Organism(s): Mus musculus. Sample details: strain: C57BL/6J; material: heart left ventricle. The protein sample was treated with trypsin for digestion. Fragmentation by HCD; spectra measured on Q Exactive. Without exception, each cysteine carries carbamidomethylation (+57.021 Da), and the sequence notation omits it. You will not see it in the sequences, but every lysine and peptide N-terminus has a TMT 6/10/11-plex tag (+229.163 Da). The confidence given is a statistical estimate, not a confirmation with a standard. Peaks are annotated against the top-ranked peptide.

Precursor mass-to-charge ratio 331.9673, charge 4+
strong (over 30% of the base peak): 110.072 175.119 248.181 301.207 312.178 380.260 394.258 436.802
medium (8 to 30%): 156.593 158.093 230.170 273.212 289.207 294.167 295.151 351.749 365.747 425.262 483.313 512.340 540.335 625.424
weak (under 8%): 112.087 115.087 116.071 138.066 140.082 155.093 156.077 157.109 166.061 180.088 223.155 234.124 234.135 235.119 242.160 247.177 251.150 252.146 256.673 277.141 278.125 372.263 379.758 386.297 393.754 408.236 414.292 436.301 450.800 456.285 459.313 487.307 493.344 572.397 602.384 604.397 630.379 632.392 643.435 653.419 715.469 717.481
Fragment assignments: 175.119 y1, 312.178 y2, 156.593 y2^2, 425.262 y3, 301.207 b1, 394.258 b3^2, 450.800 b4^2, 157.109 y1-H2O, 158.093 y1-NH3, 294.167 y2-H2O, 295.151 y2-NH3, 408.236 y3-NH3, 273.212 a1, 110.072 immonium H, 112.087 immonium R-NH3, 230.170 cleaved tag
Peptide call: AKEILHR
Estimated confidence: tentative, 60%
Lower-ranked matches: ELAKLHR [speculative, 10%]